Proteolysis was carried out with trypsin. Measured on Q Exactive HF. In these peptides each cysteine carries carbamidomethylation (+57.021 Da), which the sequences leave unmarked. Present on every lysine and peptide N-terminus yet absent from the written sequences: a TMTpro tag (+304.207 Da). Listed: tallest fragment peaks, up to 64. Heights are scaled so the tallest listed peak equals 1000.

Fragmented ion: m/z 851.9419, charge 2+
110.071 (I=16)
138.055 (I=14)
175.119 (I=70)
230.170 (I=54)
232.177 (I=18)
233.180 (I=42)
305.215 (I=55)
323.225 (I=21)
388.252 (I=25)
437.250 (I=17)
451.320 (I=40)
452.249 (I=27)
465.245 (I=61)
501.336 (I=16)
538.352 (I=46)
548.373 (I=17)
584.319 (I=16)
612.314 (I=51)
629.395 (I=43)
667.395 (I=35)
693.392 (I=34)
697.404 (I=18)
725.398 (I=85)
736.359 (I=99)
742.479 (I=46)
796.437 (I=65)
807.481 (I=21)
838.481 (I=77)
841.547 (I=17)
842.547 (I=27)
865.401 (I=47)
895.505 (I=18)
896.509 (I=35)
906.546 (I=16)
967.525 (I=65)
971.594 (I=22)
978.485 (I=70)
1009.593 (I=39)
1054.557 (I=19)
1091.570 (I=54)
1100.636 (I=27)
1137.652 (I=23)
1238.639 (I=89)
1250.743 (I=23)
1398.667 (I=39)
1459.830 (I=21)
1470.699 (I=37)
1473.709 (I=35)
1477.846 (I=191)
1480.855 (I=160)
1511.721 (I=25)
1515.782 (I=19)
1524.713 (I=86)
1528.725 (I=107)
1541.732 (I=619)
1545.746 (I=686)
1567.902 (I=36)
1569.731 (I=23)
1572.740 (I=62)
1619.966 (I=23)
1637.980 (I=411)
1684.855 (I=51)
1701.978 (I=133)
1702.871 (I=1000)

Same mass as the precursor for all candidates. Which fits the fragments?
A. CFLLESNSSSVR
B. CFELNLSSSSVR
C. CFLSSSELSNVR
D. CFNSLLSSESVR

A: CFLLESNSSSVR. Matched b and y fragment ions: 12 for A, 5 for B, 7 for C and 5 for D.

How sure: confident
Peak identities: 1702.87 [precursor]; 736.36 [y7]; 1238.64 [y11]; 725.40 [b3]; 838.48 [b4]; 175.12 [y1]; 978.49 [y9]; 967.53 [b5]; 465.25 [b1]; 305.22 [intact tag]; 1091.57 [y10]; 612.31 [b2]; 865.40 [y8]; 1054.56 [b6]; 697.40 [a3]; 437.25 [a1]; 584.32 [a2]